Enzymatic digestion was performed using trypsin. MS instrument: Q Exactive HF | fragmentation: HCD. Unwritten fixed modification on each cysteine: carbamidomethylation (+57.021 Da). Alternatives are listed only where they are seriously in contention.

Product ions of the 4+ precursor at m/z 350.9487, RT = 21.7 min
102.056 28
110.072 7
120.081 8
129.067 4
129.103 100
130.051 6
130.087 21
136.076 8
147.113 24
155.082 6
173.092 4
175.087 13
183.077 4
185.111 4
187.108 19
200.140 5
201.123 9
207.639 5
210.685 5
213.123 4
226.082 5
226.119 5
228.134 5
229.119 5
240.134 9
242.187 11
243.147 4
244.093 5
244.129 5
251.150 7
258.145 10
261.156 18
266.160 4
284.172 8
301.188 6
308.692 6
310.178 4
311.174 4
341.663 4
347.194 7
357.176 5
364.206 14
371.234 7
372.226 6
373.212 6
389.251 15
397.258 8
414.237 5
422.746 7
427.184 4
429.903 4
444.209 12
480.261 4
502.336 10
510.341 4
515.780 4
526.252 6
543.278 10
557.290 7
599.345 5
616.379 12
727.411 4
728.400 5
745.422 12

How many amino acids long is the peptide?
12 amino acid residues.

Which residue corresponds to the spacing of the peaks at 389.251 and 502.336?
Delta = 113.085; match: leucine or isoleucine (L/I) (residue mass 113.084).

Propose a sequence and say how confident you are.
LKEADVENIKNK, probability 99%

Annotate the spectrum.
102.056 is immonium E | 129.103 is y1-H2O | 130.087 is y1-NH3 | 147.113 is y1 | 213.123 is b4-NH3++ | 242.187 is b2 | 243.147 is y2-H2O | 244.129 is y2-NH3 | 261.156 is y2 | 308.692 is y5++ | 357.176 is ENI internal | 364.206 is y6-H2O++ | 371.234 is b3 | 372.226 is y3-NH3 | 373.212 is y6++ | 389.251 is y3 | 414.237 is y7-NH3++ | 422.746 is y7++ | 429.903 is y11+++ | 444.209 is KEAD internal | 480.261 is y8++ | 502.336 is y4 | 515.780 is y9++ | 557.290 is b5 | 599.345 is y5-NH3 | 616.379 is y5 | 727.411 is y6-H2O | 728.400 is y6-NH3 | 745.422 is y6

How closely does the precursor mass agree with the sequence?
With a calculated m/z of 350.9490, the error comes to -1.0 ppm.

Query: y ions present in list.
y1, y2, y3, y4, y5, y6, y7, y8, y9 and y11.

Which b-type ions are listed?
b2, b3 and b5.

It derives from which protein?
Uridine kinase (CD630_05570, Q189A1), residues 118 to 129.